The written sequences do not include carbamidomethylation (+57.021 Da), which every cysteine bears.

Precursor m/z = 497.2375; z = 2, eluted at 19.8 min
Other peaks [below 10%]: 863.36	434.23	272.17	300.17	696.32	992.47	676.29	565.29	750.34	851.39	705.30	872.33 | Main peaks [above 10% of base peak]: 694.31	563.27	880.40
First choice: LWMESATR [very strong]
Calculated monoisotopic mass: 992.4750 Da
Intensity explained: 92%
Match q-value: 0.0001
Measured neutral mass: 992.460 Da
Residues the ladder does not order: S5-R8
Ions assigned:
272.17 → a2
300.17 → b2
434.23 → y4
563.27 → y5
694.31 → y6
863.36 → y7-NH3
880.40 → y7

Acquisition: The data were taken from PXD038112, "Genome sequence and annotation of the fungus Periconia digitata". This one is from Periconia digitata. Proteolytic enzyme: trypsin. The instrument in this experiment was timsTOF Pro.